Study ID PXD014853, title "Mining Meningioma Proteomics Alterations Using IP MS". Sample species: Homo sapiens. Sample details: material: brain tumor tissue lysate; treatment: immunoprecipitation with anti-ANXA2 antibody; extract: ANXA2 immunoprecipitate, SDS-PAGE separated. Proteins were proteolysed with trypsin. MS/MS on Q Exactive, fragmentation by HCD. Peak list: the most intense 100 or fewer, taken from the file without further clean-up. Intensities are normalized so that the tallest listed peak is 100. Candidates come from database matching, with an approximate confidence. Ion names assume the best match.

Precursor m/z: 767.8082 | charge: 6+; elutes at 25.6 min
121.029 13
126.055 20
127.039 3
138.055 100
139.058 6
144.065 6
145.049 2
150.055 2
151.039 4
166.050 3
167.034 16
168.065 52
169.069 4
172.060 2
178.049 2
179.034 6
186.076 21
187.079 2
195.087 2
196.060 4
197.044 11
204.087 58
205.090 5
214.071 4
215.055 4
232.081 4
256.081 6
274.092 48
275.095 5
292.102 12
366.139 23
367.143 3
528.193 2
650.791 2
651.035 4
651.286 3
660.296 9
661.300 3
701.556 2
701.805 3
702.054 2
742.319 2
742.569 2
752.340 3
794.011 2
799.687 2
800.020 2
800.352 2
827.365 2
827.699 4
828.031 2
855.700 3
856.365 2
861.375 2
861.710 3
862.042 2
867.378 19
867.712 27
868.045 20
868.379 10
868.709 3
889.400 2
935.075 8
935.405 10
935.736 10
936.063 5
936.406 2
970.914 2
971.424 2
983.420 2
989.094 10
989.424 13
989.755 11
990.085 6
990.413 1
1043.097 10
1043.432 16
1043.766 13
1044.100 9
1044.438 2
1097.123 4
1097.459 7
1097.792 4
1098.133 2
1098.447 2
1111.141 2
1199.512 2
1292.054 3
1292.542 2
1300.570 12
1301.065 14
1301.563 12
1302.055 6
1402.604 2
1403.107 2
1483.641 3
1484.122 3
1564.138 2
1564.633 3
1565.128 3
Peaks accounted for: -
Peptide: unidentified
Measured neutral mass: 4600.806 Da